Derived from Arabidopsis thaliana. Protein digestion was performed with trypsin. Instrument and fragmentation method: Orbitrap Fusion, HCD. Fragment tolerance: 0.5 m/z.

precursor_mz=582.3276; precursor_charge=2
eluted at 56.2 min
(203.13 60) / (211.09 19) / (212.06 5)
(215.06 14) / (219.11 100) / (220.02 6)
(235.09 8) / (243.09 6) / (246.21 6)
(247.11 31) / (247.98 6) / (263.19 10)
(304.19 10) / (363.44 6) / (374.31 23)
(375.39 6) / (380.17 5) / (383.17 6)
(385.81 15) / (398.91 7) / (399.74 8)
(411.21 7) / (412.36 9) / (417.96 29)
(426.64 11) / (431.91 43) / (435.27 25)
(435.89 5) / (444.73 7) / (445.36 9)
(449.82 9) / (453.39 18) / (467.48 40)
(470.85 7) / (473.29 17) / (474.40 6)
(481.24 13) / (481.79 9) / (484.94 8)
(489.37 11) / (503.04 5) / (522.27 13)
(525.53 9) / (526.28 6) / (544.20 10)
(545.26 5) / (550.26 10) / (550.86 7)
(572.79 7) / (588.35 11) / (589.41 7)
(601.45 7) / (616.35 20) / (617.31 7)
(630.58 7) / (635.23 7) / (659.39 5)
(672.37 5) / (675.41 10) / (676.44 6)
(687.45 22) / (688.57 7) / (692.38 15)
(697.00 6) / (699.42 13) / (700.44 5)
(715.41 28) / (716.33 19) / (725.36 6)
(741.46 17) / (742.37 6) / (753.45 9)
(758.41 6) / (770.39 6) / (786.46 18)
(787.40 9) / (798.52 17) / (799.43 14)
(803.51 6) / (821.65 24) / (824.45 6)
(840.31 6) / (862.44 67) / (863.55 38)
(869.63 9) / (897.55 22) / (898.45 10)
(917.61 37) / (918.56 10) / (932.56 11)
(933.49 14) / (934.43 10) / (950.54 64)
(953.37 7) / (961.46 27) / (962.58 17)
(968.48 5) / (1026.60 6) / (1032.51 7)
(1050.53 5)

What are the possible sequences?
M(+15.99)VGGKPLYVAL [99%]

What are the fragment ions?
y2: 203.13
a2: 219.11
b2: 247.11
b3: 304.19
b8++: 431.91
b5: 489.37
y6: 675.41
y6 isotope: 676.44
b7: 699.42
b7 isotope: 700.44
y7-NH3: 786.46
y7-NH3 isotope: 787.40
y7: 803.51
b8: 862.44
b8 isotope: 863.55
y9: 917.61
y9 isotope: 918.56
a9: 933.49
b9: 961.46
b9 isotope: 962.58
b10: 1032.51

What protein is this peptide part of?
Polyadenylate-binding protein 4 (PAB4, O22173), residues 392 to 402; the same sequence is also encoded elsewhere (other genes: 1).

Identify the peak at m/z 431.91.
The signal at m/z 431.91 corresponds to b8++, namely the first 8 residues (MVGGKPLY), charge 2+.

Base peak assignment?
The peak at m/z 219.11 is a2: the first 2 residues (MV), charge 1+, minus CO.